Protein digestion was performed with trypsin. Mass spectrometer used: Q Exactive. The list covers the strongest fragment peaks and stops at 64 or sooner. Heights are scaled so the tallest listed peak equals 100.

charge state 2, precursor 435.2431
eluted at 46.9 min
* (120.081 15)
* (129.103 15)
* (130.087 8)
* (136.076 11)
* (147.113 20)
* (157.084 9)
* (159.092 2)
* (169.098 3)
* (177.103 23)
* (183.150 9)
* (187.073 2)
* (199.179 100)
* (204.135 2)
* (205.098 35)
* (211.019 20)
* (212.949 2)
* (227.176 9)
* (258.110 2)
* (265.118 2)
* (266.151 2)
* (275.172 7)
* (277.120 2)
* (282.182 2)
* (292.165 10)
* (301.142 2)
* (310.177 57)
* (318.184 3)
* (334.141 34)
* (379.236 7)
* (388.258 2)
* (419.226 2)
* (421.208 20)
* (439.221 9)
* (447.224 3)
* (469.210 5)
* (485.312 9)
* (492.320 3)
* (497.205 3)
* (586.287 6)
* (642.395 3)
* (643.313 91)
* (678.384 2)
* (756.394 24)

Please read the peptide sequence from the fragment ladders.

From precursor m/z 435.2431 and charge 2+, the neutral mass comes to 868.472 Da.

From the C-terminus, the y series, with water plus one proton (19.018) as its origin:
y1 147.113: +128.095 = K
y2 310.177: +163.064 = Y
y3 439.221: +129.044 = E
y4 586.287: +147.066 = F
y5 643.313: +57.026 = G
y6 756.394: +113.081 = L/I
Difference between MH+ and the last y ion: 113.08 = L/I

The matching peptide is LIGFEYK; 868.469 Da is its calculated mass. The steps do not tell L from I, so the letters chosen there are not shown by the ladders.

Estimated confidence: high, 99%
Assignments: imm. F (120.081) | y(1)-H2O (129.103) | y(1)-NH3 (130.087) | imm. Y (136.076) | y(1) (147.113) | internal GF-CO (177.103) | a(2) (199.179) | internal GF (205.098) | b(2) (227.176) | internal FE (277.120) | y(2)-H2O (292.165) | y(2) (310.177) | internal IGF (318.184) | internal GFE (334.141) | y(3)-H2O (421.208) | y(3) (439.221) | internal IGFE (447.224) | internal GFEY (497.205) | y(4) (586.287) | y(5) (643.313) | y(6) (756.394)